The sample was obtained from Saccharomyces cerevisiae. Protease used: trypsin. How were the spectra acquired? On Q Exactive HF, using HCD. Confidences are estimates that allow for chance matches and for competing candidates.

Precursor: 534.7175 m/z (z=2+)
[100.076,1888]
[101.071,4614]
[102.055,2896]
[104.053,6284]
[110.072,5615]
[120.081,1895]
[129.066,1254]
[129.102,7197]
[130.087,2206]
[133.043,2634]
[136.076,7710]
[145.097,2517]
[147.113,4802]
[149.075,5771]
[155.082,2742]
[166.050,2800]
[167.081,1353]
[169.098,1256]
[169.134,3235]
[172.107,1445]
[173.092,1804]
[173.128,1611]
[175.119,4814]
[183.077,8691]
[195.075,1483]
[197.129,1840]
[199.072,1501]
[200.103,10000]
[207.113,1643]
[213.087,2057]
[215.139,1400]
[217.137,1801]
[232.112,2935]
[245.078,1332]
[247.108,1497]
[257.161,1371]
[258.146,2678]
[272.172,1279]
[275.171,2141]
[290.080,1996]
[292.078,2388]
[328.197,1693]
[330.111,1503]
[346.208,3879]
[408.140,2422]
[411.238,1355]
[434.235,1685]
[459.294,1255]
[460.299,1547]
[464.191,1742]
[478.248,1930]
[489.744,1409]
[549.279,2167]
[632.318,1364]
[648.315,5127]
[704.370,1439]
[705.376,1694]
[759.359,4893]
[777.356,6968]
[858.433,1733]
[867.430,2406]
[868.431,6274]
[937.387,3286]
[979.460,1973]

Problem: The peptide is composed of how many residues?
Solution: 8 amino acid residues.

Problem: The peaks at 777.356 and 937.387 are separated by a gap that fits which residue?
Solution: Gap of 160.031 observed, consistent with residue mass 160.031 for cysteine (C) with carbamidomethylation.

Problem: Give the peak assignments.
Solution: 175.119 y1; 464.191 y3; 648.315 y5; 777.356 y6; 937.387 y7; 292.078 b2; 102.055 imm. E; 104.053 imm. M; 133.043 imm. C(cam)

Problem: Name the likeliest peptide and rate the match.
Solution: {"MC[Carbamidomethyl]ELAC[Carbamidomethyl]ER": "98%"}

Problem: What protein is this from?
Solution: Nicotinamide/nicotinic acid mononucleotide adenylyltransferase 1 (NMA1, Q06178), residues 226 to 233; it is shared, with other genes numbering 1.